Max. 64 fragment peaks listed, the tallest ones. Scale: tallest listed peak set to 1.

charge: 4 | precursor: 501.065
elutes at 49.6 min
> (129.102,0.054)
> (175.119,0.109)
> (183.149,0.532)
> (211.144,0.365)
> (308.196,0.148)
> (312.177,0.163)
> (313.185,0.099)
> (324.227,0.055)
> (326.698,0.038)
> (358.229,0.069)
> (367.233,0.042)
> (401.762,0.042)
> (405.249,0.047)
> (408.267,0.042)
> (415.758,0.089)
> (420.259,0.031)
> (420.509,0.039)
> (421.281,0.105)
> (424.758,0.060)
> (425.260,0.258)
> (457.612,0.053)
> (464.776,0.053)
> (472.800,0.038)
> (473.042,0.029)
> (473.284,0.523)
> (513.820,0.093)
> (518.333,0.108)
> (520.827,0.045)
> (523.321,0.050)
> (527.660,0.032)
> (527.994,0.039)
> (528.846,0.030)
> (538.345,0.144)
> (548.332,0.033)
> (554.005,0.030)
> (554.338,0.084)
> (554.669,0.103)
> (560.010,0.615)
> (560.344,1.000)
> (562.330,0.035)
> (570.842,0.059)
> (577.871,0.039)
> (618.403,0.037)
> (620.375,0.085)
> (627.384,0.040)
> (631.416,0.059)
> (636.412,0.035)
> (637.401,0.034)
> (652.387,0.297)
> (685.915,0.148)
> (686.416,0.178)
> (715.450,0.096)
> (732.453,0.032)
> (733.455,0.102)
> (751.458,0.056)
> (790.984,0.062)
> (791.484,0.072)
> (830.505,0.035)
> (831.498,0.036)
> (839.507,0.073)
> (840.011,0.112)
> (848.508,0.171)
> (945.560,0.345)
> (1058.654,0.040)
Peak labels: 560.34 [y15+++ isotope] | 560.01 [y15+++] | 183.15 [a2] | 473.28 [y8++] | 211.14 [b2] | 945.56 [y8] | 652.39 [y5] | 425.26 [y3] | 686.42 [y12++ isotope] | 848.51 [y7] | 312.18 [y2] | 685.92 [y12++] | 308.20 [int(PIP)] | 538.35 [y4] | 840.01 [y15++ isotope] | 175.12 [y1] | 518.33 [b5] | 421.28 [b4] | 733.46 [y13-H2O++] | 313.19 [int(PSK)] | 620.38 [int(PPLPSK)] | 839.51 [y15++] | 791.48 [y14++ isotope] | 790.98 [y14++] | 424.76 [y7++] | 631.42 [b6] | 751.46 [y6] | 324.23 [b3] | 464.78 [y8-NH3++] | 457.61 [y12+++] | 523.32 [int(PLPSK)] | 405.25 [int(PIPP)] | 1058.65 [y9] | 527.99 [y14+++ isotope] | 420.51 [y15++++ isotope] | 326.70 [y5++] | 830.51 [y15-H2O++] | 732.45 [b14++] | 527.66 [y14+++] | 420.26 [y15++++] | 528.85 [b10++]
Candidate peptides: {"IPIPPLPSKLPPVNLIHR": "99%"}
Mods: none
Molecular formula: C96H161N25O21
Calculated monoisotopic mass: 2000.2299 Da
Share of listed intensity explained: 85%
Measured neutral mass: 2000.231 Da
Order not fixed by the main ion series: I1-P2, P7-K9

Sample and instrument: Sample origin: Homo sapiens. Enzymatic digestion was performed using trypsin. MS/MS fragmentation: HCD.